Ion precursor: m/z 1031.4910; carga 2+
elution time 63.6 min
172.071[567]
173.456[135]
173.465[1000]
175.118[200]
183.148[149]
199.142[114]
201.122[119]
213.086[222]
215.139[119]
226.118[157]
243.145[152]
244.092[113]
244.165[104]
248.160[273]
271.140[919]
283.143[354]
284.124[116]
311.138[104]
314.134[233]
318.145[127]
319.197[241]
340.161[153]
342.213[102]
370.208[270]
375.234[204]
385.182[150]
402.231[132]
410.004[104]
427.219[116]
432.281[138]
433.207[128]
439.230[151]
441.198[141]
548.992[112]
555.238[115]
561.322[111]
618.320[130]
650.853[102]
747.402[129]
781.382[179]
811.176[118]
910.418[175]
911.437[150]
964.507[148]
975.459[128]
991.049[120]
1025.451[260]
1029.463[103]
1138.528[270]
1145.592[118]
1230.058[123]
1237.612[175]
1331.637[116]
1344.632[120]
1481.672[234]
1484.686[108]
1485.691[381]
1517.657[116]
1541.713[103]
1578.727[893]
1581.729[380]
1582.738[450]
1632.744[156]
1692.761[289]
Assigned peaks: 175.118 -> y1+ +R, 375.234 -> y3+ +SL, 618.320 -> y6+ +GAD, 781.382 -> y7+ +Y, 910.418 -> y8+ +E, 1025.451 -> y9+ +D, 1138.528 -> y10+ +I, 1237.612 -> y11+ +V, 1481.672 -> y13+ +DE, 1578.727 -> y14+ +P, 1692.761 -> y15+ +N, 172.071 -> b2+ +GN, 271.140 -> b3+ +V, 370.208 -> b4+ +V, 243.145 -> a3+, 342.213 -> a4+, 244.092 -> int GAD, 441.198 -> int PDEV
Candidate peptides:
1) GNVVNPDEVIDEYGADSLR (0.99)
Modified residues: none
Molecular formula: C87H136N24O34
Calculated mass: 2060.9651 Da
Error: +1.1 ppm
Share of listed intensity explained: 39%
Bonds covered: 13 of 18
Measured neutral mass: 2060.967 Da

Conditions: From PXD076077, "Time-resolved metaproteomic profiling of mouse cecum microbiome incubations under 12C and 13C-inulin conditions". Enzyme used for proteolysis: trypsin. Recorded with HCD fragmentation (instrument: Orbitrap Fusion).